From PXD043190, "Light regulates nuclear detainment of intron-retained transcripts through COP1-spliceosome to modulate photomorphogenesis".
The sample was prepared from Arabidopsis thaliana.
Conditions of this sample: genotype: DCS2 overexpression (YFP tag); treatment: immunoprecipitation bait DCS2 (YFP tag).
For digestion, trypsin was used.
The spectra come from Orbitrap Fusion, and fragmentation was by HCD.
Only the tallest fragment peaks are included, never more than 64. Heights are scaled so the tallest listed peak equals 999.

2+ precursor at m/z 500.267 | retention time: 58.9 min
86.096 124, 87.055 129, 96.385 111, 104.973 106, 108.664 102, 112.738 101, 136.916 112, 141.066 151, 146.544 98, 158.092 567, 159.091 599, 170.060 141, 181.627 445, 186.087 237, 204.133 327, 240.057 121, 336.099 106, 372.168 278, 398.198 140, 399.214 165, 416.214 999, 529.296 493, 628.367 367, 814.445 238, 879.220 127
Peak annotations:
204.13 → y2 +GK
416.21 → y4 +PD
529.30 → y5 +L
628.37 → y6 +V
814.45 → y7 +W
186.09 → b2 +NA
372.17 → b3 +W
399.21 → y7-NH3 2+
87.06 → a1
158.09 → a2
86.10 → immonium L/I
159.09 → immonium W
Sequences that fit:
#1 NAWVLPDGK 99%
Modified residues: none
Monoisotopic mass: 998.5185 Da
Cleavages seen: 5 of 8
Precursor neutral mass: 998.519 Da
Specificity: one end was not made by the enzyme
Order not fixed by the main ion series: N1-A2, P6-D7, G8-K9